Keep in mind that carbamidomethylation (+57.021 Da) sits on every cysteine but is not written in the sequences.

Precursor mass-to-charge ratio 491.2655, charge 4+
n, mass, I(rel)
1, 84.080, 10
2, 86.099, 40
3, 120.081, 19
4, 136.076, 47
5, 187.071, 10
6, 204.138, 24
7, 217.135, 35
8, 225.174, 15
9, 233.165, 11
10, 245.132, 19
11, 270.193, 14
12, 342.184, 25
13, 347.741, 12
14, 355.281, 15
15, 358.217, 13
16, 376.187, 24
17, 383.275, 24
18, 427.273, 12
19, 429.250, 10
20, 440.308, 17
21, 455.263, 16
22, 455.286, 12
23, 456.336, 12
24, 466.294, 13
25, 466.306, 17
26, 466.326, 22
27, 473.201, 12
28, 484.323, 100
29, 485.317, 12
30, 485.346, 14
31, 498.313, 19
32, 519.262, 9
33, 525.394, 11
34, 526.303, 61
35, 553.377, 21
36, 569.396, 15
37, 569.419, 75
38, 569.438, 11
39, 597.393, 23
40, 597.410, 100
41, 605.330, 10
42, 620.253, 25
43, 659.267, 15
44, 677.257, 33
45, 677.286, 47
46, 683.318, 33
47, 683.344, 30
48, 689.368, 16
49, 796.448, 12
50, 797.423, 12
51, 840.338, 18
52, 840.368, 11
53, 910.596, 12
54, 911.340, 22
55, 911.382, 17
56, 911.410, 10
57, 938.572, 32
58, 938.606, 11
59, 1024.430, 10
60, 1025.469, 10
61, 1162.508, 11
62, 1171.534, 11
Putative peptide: RIITIPPFLAYGEDGDGK (confidence 99%)
Modified residues: none
Molecular formula: C90H140N22O27
Calculated mass: 1961.0258 Da
Mass error: +3.6 ppm
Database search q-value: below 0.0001
Taxon: Homo sapiens
Neutral mass: 1961.033 Da
Residues whose order the peaks leave open: R1-I2, E13-D14, G15-D16, G17-K18
Matched peaks: 204.14 y2; 376.19 y4; 620.25 y6; 677.29 y7; 840.34 y8; 911.38 y9; 1171.53 y11; 683.32 y13^2; 270.19 b2; 383.28 b3; 484.32 b4; 597.41 b5; 938.57 b8; 473.20 y5-H2O; 659.27 y7-H2O; 466.31 b4-H2O; 355.28 a3; 569.42 a5; 187.07 internal GE; 342.18 internal PPF; 429.25 internal PFLA; 455.26 internal IPPF; 526.30 internal PPFLA; 689.37 internal PPFLAY; 84.08 imm. K-NH3; 86.10 imm. L/I; 120.08 imm. F; 136.08 imm. Y

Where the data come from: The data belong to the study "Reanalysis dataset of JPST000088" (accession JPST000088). The sample under study is from Homo sapiens. The protease here was trypsin. The measurements were made on TripleTOF 5600.